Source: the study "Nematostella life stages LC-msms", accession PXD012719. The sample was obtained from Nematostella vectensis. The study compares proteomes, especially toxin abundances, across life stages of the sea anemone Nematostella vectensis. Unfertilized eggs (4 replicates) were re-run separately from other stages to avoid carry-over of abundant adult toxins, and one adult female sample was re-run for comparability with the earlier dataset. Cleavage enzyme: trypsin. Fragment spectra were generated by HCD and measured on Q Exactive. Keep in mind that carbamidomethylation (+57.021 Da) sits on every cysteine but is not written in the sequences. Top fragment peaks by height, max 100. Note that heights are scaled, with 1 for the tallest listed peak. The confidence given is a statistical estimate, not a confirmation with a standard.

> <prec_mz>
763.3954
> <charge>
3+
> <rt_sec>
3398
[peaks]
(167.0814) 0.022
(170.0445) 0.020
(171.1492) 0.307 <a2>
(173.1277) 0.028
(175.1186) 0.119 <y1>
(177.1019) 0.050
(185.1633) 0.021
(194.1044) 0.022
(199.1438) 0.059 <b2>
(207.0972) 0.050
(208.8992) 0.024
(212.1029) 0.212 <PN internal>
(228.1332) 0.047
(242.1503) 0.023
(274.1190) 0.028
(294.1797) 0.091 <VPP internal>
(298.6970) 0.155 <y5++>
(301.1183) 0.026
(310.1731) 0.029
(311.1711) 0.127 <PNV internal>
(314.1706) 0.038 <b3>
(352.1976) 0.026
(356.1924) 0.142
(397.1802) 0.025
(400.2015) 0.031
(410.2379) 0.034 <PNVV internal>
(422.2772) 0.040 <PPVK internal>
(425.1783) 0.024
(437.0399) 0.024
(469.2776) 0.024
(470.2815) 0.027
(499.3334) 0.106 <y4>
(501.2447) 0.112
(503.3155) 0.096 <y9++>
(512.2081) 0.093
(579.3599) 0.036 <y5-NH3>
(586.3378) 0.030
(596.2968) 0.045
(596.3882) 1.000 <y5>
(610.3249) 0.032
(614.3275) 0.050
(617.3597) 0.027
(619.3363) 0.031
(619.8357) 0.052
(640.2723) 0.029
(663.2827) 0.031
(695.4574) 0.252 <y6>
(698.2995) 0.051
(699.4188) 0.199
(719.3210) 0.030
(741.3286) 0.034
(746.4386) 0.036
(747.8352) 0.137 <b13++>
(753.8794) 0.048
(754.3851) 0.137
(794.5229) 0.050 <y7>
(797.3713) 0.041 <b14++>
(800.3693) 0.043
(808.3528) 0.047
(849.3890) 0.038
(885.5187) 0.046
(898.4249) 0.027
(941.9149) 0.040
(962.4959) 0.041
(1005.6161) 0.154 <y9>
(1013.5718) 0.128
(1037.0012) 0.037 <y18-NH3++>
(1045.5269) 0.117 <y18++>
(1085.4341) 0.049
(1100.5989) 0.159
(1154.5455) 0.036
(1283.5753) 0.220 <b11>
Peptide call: VVDQGFNHQEEPNVVPPVKR (confidence 0.90)
Modified residues: none | Monoisotopic mass: 2287.1709 Da | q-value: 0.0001